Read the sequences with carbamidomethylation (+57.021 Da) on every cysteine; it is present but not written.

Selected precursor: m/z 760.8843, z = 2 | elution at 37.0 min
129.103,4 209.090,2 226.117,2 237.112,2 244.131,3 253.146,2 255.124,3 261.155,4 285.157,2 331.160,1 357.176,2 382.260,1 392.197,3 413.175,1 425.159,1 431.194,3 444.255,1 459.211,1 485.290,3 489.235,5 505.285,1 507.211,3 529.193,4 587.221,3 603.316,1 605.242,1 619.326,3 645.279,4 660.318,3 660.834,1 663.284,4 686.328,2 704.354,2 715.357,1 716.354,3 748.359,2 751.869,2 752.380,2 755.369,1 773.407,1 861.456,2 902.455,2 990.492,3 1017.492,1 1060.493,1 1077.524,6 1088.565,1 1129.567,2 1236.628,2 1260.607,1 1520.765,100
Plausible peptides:
#1 LSDKSELENLMNK (confident)
Modified residues: none
Formula: C63H109N17O24S
Theoretical neutral mass: 1519.7552 Da
Error: -0.8 ppm
Intensity explained: 73%
Neutral mass: 1519.754 Da
Residues the ladder does not order: N12-K13
Assignments: y2 261.155, y3 392.197, y4 505.285, y5 619.326, y6 748.359, y7 861.456, y8 990.492, y9 1077.524, y10 2+ 603.316, y11 2+ 660.834, y12 2+ 704.354, b6 660.318, b7 773.407, b8 902.455, b10 1129.567, b11 1260.607, y1-H2O 129.103, y2-NH3 244.131, y9-NH3 1060.493, precursor-H2O 2+ 751.869, precursor-NH3 2+ 752.380, precursor 1520.765, int. SDK 331.160, int. LEN 357.176, int. SELE 459.211

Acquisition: Sample conditions: organism: Physcomitrella patens. Enzymatic digestion was performed using trypsin. Instrument = TripleTOF 5600.